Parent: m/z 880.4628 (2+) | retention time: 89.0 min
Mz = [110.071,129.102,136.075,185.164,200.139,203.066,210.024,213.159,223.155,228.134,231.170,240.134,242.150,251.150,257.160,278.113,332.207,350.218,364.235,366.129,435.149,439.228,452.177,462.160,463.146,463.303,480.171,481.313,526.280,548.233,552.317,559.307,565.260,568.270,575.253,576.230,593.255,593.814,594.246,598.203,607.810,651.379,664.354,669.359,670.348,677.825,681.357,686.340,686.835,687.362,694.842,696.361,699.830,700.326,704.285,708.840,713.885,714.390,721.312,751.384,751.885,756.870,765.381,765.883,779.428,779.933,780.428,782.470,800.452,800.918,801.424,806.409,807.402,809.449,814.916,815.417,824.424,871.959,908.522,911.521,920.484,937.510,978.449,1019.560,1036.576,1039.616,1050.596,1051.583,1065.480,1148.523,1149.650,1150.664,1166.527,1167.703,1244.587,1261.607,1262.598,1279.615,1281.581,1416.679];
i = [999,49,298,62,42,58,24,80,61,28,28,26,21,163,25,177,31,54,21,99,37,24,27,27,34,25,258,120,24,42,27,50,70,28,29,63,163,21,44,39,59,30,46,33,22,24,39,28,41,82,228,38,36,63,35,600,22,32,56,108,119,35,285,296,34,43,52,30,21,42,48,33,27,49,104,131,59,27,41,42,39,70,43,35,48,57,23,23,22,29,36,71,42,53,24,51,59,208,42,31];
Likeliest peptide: SDYNIQKESTLHLVL (near certain)
PTMs: none
Chemical formula: C78H126N20O26
Calculated mass: 1758.9152 Da
Error: -2.4 ppm
Bonds covered: 13 of 14
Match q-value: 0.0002
Observed mass: 1758.911 Da
Fragment ions: immonium H (110.071), immonium Y (136.075), int NI-CO (200.139), b2+ (203.066), y2-H2O+ (213.159), int LH-CO (223.155), int NI (228.134), y2+ (231.170), int IQ (242.150), int LH (251.150), int QK (257.160), int YN (278.113), int HLV (350.218), int LHL (364.235), b3+ (366.129), int STLH (439.228), a4+ (452.177), b4-H2O+ (462.160), b4-NH3+ (463.146), y4-H2O+ (463.303), b4+ (480.171), y4+ (481.313), a5+ (565.260), b5-NH3+ (576.230), b5+ (593.255), b12-H2O++ (699.830), b12-NH3++ (700.326), b6-NH3+ (704.285), b12++ (708.840), b6+ (721.312), b13-NH3++ (756.870), b13++ (765.381), b13++ M+1 (765.883), y13++ (779.428), y13++ M+1 (779.933), y13++ M+2 (780.428), y7+ (782.470), b14-NH3++ (806.409), b14++ (814.916), b14++ M+1 (815.417), y8+ (911.521), b8+ (978.449), y9+ (1039.616), b9+ (1065.480), b10-H2O+ (1148.523), y10-H2O+ (1149.650), b10+ (1166.527), b11-H2O+ (1261.607), b11-NH3+ (1262.598), b11+ (1279.615), b12+ (1416.679)

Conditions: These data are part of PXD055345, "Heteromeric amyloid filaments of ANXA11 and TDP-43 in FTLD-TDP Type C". Organism(s): Homo sapiens. Recorded for this sample: material: prefrontal cortex, sarkosyl-insoluble filament extract; clinical group: FTLD-TDP type C; extract: sarkosyl-insoluble, chymotrypsin digest; fraction: 4. The digesting enzyme was chymotrypsin. These are HCD spectra acquired on Q Exactive Plus.